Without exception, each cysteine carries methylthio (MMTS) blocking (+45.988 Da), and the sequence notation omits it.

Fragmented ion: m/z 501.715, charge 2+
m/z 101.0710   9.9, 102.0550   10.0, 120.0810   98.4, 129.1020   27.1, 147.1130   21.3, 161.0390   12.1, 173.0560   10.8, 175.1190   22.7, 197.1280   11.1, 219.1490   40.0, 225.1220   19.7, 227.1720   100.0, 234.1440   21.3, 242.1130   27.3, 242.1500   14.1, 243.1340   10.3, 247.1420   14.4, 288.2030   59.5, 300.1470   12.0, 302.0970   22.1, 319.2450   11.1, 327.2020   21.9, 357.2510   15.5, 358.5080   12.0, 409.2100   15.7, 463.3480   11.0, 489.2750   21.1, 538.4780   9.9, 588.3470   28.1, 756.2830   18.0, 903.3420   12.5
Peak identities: 147.1130 is y1; 234.1440 is y2; 756.2830 is y6; 903.3420 is y7; 247.1420 is b2; 129.1020 is y1-H2O; 219.1490 is a2; 101.0710 is imm. Q; 120.0810 is imm. F
Possible peptides:
1. VFMNCQSK (prob. 0.95)
Chemical formula: C41H67N11O12S3
Intensity explained: 35%
Cleavages seen: 4 of 7
Protein match: UDP-glucose:glycoprotein glucosyltransferase 1 (UGGT1, Q9NYU2)
Protein positions: 1020-1027
Stretches of unproven order: M3-Q6

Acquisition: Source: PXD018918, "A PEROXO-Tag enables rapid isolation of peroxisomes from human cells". The sample is from Homo sapiens. Experimental condition: strain: HEK293T; material: whole-cell lysate; extract: none (whole-cell digest); pool: Control-PEROXO and HA-PEROXO cells combined, high pH fractionated. Protein cleavage by trypsin. What were the spectra measured on? Q Exactive HF-X.